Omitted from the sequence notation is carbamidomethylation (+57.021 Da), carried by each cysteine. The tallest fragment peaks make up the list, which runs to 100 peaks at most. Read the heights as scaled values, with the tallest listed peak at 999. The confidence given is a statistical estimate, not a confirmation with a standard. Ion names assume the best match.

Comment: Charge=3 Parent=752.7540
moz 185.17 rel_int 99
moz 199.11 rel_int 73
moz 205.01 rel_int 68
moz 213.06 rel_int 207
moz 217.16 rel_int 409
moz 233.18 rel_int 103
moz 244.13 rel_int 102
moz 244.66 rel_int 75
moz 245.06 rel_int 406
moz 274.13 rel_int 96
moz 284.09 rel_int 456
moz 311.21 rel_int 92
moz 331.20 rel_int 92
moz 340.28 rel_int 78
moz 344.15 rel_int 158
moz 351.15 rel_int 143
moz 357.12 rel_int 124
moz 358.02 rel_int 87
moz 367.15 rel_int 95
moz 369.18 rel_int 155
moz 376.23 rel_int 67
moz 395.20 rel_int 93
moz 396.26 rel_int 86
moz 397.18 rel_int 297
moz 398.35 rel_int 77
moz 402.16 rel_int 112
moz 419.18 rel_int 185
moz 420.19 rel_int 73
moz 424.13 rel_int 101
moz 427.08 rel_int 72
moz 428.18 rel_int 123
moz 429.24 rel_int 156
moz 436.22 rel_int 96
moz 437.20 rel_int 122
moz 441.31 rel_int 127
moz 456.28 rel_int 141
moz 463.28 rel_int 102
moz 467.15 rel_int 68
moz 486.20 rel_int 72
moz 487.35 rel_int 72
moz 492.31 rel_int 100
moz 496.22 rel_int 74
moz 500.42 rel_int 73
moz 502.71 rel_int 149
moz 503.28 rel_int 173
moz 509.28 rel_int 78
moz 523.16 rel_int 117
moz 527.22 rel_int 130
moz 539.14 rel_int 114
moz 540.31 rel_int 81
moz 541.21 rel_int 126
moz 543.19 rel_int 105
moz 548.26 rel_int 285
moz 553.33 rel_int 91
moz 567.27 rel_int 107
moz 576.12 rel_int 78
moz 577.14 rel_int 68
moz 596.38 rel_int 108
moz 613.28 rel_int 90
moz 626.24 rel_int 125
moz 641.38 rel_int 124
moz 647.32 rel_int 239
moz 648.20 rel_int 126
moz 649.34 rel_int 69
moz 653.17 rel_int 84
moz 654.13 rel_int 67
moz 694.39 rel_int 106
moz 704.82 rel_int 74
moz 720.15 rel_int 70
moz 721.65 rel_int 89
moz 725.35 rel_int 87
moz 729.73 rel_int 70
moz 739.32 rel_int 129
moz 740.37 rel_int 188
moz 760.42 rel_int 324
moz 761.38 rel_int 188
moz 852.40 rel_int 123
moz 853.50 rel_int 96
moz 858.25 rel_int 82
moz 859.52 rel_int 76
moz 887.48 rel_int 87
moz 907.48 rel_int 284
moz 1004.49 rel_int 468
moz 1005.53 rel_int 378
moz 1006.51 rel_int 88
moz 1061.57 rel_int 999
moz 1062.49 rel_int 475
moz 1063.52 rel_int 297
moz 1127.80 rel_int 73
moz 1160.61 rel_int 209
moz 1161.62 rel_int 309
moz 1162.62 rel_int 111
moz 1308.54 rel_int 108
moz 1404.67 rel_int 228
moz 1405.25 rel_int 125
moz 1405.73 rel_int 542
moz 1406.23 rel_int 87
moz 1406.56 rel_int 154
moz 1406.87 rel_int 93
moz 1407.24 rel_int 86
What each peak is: y(3) +LMR = 419.18; y(4) +E = 548.26; y(5) +V = 647.32; y(6) +I = 760.42; y(7) +F = 907.48; y(8) +P = 1004.49; y(8)^2 = 502.71; y(9) +G = 1061.57; y(10) +V = 1160.61; y(12) +PF = 1404.67; b(2) +IV = 213.06; b(4) +SG = 357.12; b(5) +V = 456.28; b(6) +P = 553.33; b(8) +DA = 739.32; y(3)-NH3 = 402.16; a(2) = 185.17; b(9) or y(15)^2 = 852.40; y(3) 13C = 420.19; y(5) 13C = 648.20; y(6) 13C = 761.38; y(8) 13C = 1005.53; y(9) 13C = 1062.49
What it could be: {"IVSGVPDAIPFVGPFIVELMR": "very high"}
Elemental formula: C107H170N24O27S
Calculated monoisotopic mass: 2255.2388 Da
Precursor mass error: +0.6 ppm
Backbone bonds with an ion: 14 of 20
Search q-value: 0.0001
Measured neutral mass: 2255.240 Da
Residues the ladder does not order: I1-V2, S3-G4, D7-A8, P10-F11, L19-R21

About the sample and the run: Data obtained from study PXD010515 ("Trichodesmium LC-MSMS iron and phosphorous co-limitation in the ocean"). The sample under study is from Trichodesmium erythraeum IMS101. Recorded for this sample: strain: IMS101. Enzyme: trypsin. Spectrometer: Orbitrap Fusion. Fragment masses are of low resolution, good to about 0.5 m/z.